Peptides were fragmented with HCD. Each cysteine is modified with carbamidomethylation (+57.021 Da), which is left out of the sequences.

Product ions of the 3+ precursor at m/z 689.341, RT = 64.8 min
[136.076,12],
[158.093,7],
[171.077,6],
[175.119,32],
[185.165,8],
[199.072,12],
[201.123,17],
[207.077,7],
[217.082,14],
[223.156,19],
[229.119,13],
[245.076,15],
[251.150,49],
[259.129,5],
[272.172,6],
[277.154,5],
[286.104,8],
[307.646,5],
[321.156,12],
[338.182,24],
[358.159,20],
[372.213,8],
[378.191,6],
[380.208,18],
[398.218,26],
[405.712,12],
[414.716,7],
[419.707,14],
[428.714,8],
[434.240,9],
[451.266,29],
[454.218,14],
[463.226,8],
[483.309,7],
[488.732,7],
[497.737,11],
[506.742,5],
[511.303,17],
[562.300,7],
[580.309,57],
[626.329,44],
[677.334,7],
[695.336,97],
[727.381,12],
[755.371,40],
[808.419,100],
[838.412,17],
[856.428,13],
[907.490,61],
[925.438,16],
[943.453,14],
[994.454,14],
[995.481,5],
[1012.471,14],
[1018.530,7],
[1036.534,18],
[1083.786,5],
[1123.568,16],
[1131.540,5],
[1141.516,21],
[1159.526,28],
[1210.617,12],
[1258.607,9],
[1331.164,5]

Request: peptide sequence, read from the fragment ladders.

Neutral mass 2065.001 Da (precursor m/z 689.341, 3+).

y ions read from the C-terminal end; the starting point is water plus a proton (19.018):
y1 175.119: +156.101 = R
y2 338.182: +163.063 = Y
y3 451.266: +113.084 = L/I
y4 580.309: +129.043 = E
y5 695.336: +115.027 = D
y6 808.419: +113.083 = L/I
y7 907.490: +99.071 = V
y8 1036.534: +129.044 = E
y9 1123.568: +87.034 = S
Remaining mass between the last y ion and MH+: 942.44 = an unassigned stretch

Take a proton (1.007) as the start and read the b series from the N-terminus:
b2 251.150: +250.143 = a gap that may be H + L/I (this step gives no order)
b3 398.218: +147.068 = F
b4 511.303: +113.085 = L/I
b5 626.329: +115.026 = D
b6 755.371: +129.042 = E
b7 856.428: +101.057 = T
b8 943.453: +87.025 = S
b10 1159.526: +216.073 = a gap that may be D + T, or E + S (this step gives no order)
b11 1258.607: +99.081 = V

The steps fix {250.143}FLDETSSEVLDELYR, where a mass stands for residues that they leave open. L = Leu or Ile.

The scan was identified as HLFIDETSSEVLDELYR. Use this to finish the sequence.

HL weighs 250.143, for the gap of 250.143.
Peptide mass: 2065.000 Da (calculated).

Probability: 99%
Peak annotations: y1 175.119, y2 338.182, y3 451.266, y4 580.309, y5 695.336, y6 808.419, y7 907.490, y8 1036.534, y9 1123.568, b2 251.150, b3 398.218, b4 511.303, b5 626.329, b6 755.371, b6 2+ 378.191, b7 856.428, b7 2+ 428.714, b8 943.453, b10 1159.526, b11 1258.607, y1-NH3 158.093, y2-NH3 321.156, y3-NH3 434.240, y4-H2O 562.300, y8-H2O 1018.530, b3-H2O 380.208, b7-H2O 838.412, b7-H2O 2+ 419.707, b8-H2O 925.438, b8-H2O 2+ 463.226, b9-H2O 1012.471, b9-H2O 2+ 506.742, b10-H2O 1141.516, a2 223.156, a4 483.309, a6 727.381, int SE-H2O 199.072, int ID-CO 201.123, int SE 217.082, int ID 229.119, int DE 245.076, int LY 277.154, int IDE 358.159, immonium Y 136.076